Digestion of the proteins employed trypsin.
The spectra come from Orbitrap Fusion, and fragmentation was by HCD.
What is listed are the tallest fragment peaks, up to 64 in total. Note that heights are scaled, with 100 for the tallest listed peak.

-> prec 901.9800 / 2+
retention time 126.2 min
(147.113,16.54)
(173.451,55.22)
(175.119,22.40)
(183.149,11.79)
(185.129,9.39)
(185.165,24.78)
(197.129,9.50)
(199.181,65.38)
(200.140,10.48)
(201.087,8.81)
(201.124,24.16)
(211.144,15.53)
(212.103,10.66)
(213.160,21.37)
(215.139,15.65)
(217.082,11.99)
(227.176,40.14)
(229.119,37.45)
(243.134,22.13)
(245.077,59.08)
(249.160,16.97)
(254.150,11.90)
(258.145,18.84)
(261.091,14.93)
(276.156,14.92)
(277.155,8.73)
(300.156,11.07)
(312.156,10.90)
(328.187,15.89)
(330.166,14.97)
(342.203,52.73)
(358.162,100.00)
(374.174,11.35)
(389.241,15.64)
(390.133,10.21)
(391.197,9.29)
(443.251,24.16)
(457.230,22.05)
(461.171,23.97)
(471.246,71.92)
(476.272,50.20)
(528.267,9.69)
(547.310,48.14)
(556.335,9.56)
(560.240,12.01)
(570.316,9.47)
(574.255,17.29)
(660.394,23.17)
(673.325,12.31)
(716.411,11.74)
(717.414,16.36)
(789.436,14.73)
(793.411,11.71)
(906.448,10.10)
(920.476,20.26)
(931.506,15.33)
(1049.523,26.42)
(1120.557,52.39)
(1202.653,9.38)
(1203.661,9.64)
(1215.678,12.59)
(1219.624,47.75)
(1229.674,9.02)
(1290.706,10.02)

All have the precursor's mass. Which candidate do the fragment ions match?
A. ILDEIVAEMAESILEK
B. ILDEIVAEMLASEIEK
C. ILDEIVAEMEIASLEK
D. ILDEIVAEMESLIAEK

C

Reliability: confident
Peaks accounted for:
147.11 y1
185.13 int(IA)
185.17 int(IV-CO)
199.18 a2
201.09 int(AE)
201.12 int(SL)
213.16 int(IV)
215.14 int(EI-CO)
217.08 int(DE-CO)
227.18 b2
229.12 int(LD)
243.13 int(EI)
245.08 int(DE)
258.15 y2-H2O
261.09 int(EM)
276.16 y2
300.16 int(VAE)
312.16 int(SLE-H2O)
330.17 int(SLE)
342.20 b3
358.16 int(LDE)
374.17 int(MEI)
389.24 y3
390.13 int(EME)
443.25 a4
457.23 int(DEIV)
461.17 int(AEME)
471.25 b4
476.27 y4
547.31 y5
660.39 y6
789.44 y7
920.48 y8
1049.52 y9
1120.56 y10
1219.62 y11